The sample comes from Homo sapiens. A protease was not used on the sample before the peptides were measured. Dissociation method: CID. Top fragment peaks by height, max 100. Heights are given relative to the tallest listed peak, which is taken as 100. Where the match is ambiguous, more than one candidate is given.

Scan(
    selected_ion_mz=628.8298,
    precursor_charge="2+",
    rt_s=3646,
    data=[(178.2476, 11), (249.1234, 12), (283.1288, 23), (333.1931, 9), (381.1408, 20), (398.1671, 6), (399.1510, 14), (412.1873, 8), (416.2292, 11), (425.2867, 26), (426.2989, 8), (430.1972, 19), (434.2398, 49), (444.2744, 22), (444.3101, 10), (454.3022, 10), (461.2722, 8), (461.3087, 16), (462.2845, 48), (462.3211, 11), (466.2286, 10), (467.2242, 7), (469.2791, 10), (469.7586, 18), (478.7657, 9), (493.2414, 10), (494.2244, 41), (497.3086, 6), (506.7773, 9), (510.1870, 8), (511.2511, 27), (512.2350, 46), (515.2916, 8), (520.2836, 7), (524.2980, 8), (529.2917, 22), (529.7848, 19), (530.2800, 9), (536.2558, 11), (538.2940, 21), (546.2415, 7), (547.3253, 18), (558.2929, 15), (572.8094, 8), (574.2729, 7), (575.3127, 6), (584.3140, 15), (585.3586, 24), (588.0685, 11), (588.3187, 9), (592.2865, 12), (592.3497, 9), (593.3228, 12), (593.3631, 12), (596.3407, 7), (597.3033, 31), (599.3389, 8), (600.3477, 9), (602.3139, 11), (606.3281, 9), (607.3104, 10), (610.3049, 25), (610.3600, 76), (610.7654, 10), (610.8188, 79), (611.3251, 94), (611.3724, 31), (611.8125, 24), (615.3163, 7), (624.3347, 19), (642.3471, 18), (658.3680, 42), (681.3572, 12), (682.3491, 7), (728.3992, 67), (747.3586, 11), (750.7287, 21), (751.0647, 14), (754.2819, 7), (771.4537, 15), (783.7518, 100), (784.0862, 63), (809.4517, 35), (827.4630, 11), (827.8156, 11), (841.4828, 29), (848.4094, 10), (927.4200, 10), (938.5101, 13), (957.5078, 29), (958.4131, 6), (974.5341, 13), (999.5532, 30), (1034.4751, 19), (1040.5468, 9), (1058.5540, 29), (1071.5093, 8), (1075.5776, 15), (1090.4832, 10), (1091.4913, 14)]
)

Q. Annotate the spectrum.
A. 283.13 (y2 +TY) | 430.20 (y3 +F) | 558.29 (y4 +K) | 615.32 (y5 +G) | 728.40 (y6 +L) | 841.48 (y7 +L) | 999.55 (y9 +GT) | 642.35 (b6) | 827.46 (b8 +GK) | 974.53 (b9 +F) | 1075.58 (b10 +T) | 538.29 (b10++) | 412.19 (y3-H2O) | 597.30 (y5-H2O) | 398.17 (b4-H2O) | 399.15 (b4-NH3) | 511.25 (b5-H2O) | 512.24 (b5-NH3) | 624.33 (b6-H2O) | 681.36 (b7-H2O) | 809.45 (b8-H2O) | 957.51 (b9-NH3) | 478.77 (b9-H2O++) | 1058.55 (b10-NH3) | 529.29 (b10-H2O++) | 529.78 (b10-NH3++) | 333.19 (GKF internal) | 434.24 (GKFT internal)

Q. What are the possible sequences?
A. QEGTLLGKFTY, probability 99%

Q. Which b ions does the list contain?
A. b6, b8, b9 and b10.

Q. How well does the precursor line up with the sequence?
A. Compared with the calculated m/z (628.8297), the error amounts to +0.2 ppm.

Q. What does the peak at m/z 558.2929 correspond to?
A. m/z 558.2929 is y4: the last 4 residues (KFTY), charge 1+.